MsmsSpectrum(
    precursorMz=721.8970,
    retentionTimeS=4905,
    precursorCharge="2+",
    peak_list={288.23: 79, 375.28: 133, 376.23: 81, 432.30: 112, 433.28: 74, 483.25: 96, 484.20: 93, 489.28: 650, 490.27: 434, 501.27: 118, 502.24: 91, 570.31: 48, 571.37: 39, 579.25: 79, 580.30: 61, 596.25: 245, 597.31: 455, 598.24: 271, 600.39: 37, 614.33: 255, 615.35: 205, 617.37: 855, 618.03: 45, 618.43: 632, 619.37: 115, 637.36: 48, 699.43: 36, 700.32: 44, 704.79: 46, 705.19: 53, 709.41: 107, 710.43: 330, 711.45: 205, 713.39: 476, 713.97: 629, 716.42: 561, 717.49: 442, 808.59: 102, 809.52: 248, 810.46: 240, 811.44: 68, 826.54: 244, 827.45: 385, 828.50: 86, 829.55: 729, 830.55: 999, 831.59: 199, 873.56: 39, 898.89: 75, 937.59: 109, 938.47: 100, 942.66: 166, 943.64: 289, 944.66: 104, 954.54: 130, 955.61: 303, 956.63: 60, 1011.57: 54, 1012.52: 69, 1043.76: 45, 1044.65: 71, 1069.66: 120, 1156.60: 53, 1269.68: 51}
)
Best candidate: GLDNTILVQGGSLR [99%]
Modified residues: none; Intensity explained: 47%; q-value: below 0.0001; Source protein: Uncharacterized protein (AB1Y20_017486, A0AB34JLF0); Taxon: Prymnesium parvum; Measured neutral mass: 1441.779 Da
Assigned peaks:
288.23: y(2)
375.28: y(3)
432.30: y(4)
483.25: b(5)-H2O
489.28: y(5)
501.27: b(5)
596.25: b(6)-H2O
597.31: b(6)-NH3
600.39: y(6)-NH3
614.33: b(6)
617.37: y(6)
709.41: b(7)-H2O
710.43: b(7)-NH3
713.39: precursor-H2O²⁺
716.42: y(7)
808.59: b(8)-H2O
809.52: b(8)-NH3
826.54: b(8)
829.55: y(8)
937.59: b(9)-NH3
942.66: y(9)
954.54: b(9)
1011.57: b(10)
1043.76: y(10)

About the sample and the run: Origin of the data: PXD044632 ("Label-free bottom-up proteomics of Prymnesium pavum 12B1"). Origin (species): Prymnesium parvum. Experimental condition: strain: 12B1; material: lyophilized cell pellet; extract: tryptic peptides (urea/SDS lysate). The proteins had been digested by trypsin. Data were collected with CID fragmentation on Orbitrap Fusion. Fragments were measured at unit resolution, so match them within 0.5 m/z.